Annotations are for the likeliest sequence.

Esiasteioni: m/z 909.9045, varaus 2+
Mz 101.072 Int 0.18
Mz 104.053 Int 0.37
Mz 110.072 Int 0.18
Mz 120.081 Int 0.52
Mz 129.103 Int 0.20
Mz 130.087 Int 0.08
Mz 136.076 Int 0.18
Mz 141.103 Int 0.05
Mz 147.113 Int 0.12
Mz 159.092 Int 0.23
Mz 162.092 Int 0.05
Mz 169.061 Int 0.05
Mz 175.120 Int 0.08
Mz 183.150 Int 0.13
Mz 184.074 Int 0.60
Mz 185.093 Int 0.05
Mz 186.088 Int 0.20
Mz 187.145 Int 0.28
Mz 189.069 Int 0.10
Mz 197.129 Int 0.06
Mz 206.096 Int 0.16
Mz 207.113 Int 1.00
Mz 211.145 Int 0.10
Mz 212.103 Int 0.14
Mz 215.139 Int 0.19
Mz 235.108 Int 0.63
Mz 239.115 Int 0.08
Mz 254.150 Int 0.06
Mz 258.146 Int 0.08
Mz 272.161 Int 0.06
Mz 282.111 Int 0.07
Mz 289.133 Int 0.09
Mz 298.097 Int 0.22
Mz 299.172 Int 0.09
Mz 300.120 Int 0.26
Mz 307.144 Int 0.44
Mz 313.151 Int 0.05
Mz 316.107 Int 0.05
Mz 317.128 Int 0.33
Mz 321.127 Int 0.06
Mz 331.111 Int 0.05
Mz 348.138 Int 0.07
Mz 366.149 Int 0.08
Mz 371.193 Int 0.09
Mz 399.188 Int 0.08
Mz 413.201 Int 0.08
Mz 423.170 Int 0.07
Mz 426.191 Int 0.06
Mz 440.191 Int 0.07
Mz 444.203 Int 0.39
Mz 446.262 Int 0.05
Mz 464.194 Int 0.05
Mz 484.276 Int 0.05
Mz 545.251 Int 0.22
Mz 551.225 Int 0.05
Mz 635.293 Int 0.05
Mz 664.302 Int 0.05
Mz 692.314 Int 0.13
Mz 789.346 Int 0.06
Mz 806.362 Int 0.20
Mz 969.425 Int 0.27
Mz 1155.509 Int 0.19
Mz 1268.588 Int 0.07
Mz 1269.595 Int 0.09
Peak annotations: 147.11 y1, 307.14 y2, 444.20 y3, 545.25 y4, 692.31 y5, 806.36 y6, 969.43 y7, 1155.51 y8, 1268.59 y9, 235.11 b2, 366.15 b3, 423.17 b4, 551.23 b5, 129.10 y1-H2O, 130.09 y1-NH3, 289.13 y2-H2O, 426.19 y3-H2O, 348.14 b3-H2O, 207.11 a2, 186.09 GQ internal, 189.07 MG internal, 239.12 TH internal, 298.10 HC[+57.0215] internal, 299.17 GQL internal, 317.13 MGQ internal, 464.19 WYN internal, 101.07 imm Q, 104.05 imm M, 110.07 imm H, 120.08 imm F, 136.08 imm Y, 159.09 imm W, 1269.60 y9 iso1
Possible sequences:
1. SFMGQLWYNFTHC[+57.0215]K (prob. 99%)
Modifications: carbamidomethylation on C13
Theoretical neutral mass: 1817.8018 Da
Mass error: -4.0 ppm
Bond coverage: 12 of 13
From protein: Bifunctional D12/D15 fatty acid desaturase (NCU09497, Q7S008)
Position in protein: 394-407
Protein's organism: Neurospora crassa
Observed mass: 1817.794 Da

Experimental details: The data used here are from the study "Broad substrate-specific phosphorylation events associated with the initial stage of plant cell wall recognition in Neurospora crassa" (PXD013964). The origin of the sample is Neurospora crassa. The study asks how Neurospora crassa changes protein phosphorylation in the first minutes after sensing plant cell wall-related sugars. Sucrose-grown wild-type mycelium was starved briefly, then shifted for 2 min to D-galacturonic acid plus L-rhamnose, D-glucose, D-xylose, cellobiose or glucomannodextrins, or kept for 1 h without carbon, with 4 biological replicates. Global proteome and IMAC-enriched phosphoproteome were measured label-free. Sample details: strain: FGSC 2489; genotype: wild type; medium: Vogel's salts, pre-grown on 2% sucrose; treatment: D-galacturonic acid + L-rhamnose; dose: 1 mM each; time: 2 minute. Proteolysis was carried out with trypsin. The mass spectrometer was Q Exactive.